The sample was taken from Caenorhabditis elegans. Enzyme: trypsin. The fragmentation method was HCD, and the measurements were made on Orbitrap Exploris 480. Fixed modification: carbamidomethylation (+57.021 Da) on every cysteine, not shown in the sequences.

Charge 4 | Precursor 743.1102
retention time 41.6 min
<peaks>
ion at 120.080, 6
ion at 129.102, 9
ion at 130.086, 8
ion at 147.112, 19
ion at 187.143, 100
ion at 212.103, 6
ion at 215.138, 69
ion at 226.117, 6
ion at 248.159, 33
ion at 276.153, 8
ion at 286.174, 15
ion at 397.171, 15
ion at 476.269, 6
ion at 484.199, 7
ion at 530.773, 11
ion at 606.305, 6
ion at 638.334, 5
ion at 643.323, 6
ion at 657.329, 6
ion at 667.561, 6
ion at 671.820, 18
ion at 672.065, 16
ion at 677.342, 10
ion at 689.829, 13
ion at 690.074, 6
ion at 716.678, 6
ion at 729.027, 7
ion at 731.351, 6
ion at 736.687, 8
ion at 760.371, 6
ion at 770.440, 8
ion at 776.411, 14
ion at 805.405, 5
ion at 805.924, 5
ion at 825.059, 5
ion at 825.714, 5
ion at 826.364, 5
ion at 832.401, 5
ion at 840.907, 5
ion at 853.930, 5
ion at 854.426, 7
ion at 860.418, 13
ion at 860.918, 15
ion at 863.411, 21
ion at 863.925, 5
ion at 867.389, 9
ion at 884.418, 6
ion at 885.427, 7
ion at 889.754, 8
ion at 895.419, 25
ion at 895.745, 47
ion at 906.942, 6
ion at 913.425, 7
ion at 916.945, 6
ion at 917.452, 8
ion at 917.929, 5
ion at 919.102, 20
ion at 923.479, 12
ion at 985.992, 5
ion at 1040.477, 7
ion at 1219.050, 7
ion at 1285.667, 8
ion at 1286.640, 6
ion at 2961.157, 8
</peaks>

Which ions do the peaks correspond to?
Imm-F (120.08) | y1-18 (129.10) | y1-17 (130.09) | y1 (147.11) | a2 (187.14) | int. PN (212.10) | b2 (215.14) | int. PQ (226.12) | y2 (248.16) | b3 (286.17) | y10^2 (530.77) | y6 (606.31) | y12^2 (643.32) | y18^3 (657.33) | y24^4 (671.82) | y24^4 isotope (672.07) | y7 (677.34) | y14^2 (760.37) | y8 (776.41) | y22^3 (825.06) | y16^2 (860.42) | y16^2 isotope (860.92) | y24^3 (895.42) | y17^2 (916.95) | y17^2 isotope (917.45) | y25^3 (919.10) | y9 (923.48)

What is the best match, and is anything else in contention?
TLAPNNQTCHIAEFSPQHFVAATADTK [99%]